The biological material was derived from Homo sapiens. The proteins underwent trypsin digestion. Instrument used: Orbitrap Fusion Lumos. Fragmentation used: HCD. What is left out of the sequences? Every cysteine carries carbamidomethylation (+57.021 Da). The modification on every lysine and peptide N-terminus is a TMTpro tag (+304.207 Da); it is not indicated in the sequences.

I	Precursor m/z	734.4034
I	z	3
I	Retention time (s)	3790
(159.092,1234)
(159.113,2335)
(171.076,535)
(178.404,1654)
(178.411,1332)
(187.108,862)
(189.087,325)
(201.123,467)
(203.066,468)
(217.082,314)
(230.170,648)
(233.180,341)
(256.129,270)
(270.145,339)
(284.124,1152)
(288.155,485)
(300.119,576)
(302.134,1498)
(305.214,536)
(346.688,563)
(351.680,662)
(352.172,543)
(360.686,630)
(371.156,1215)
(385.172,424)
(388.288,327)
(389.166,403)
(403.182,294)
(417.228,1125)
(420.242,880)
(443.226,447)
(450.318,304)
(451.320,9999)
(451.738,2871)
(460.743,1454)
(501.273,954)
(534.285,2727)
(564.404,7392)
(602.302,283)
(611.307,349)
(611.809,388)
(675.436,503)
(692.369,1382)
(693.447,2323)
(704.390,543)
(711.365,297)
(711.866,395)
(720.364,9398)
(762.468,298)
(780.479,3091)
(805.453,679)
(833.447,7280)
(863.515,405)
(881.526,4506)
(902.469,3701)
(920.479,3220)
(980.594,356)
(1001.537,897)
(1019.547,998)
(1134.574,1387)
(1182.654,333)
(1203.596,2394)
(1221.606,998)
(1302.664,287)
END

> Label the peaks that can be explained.
y1 +K = 451.32, y2 +I = 564.40, y3 +E = 693.45, y4 +S = 780.48, y5 +T = 881.53, y6 +V = 980.59, y8 +DS = 1182.65, b1 +D = 420.24, b2 +N = 534.29, b3 +W = 720.36, b4 +I = 833.45, b5 +S = 920.48, b6 +V = 1019.55, b7 +D = 1134.57, b8 +S = 1221.61, y3-H2O = 675.44, y4-H2O = 762.47, y5-H2O = 863.52, b5-H2O = 902.47, b6-H2O = 1001.54, b8-H2O = 1203.60, b9-H2O = 1302.66, a3 = 692.37, a4 = 805.45, SV-CO internal = 159.11, TS-H2O internal = 171.08, SV internal = 187.11, TS internal = 189.09, IS internal = 201.12, DS internal = 203.07, SE internal = 217.08, SVT-H2O internal = 270.15, SVD-H2O internal = 284.12, SVT internal = 288.16, SVD internal = 302.13, SVDS internal = 389.17, DSVT internal = 403.18, W immonium = 159.09, cleaved tag = 305.21

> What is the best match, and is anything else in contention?
DNWISVDSVTSEIK (99%)

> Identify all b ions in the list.
b1, b2, b3, b4, b5, b6, b7 and b8.

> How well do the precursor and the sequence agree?
The deviation from the calculated m/z of 734.4030 is +0.5 ppm.

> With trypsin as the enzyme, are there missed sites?
None were missed.

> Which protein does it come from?
Desmoglein-2 (DSG2, Q14126), residues 435 to 448.